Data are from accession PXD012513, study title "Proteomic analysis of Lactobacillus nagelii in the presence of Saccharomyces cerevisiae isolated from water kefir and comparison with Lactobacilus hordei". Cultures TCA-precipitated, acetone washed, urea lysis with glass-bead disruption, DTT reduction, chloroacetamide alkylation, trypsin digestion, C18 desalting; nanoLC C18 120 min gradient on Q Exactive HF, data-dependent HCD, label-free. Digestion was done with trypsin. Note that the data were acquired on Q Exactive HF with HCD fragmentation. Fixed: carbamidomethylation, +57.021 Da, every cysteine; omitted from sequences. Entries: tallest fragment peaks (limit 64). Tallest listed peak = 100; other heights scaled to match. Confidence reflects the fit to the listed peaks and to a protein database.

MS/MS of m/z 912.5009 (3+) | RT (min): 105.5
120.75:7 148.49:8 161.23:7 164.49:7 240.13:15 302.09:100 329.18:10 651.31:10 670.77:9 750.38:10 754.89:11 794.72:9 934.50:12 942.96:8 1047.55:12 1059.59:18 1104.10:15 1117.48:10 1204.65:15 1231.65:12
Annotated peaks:
y6 651.31
y7 +V 750.38
y10 +PIV 1059.59
y12 +GD 1231.65
y20^2+ 1047.55
y21^2+ +L 1104.10
b4 329.18
b3-H2O 240.13
Best hit: GTVASLLVQQGTLHVGDPIVVGNTFGR - fairly confident
Formula: C121H199N35O37; Monoisotopic mass: 2734.4766 Da; Precursor mass error: +1.6 ppm; Cleavages seen: 7 of 26; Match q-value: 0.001; From protein: Translation initiation factor IF-2 (infB, A0A3S6QUA8); Protein positions: 482-508; Protein's organism: Liquorilactobacillus hordei; Neutral mass: 2734.481 Da; Residues whose order the peaks leave open: G1-A4, S5-L6, V8-V15, G16-D17, P18-V20, G22-R27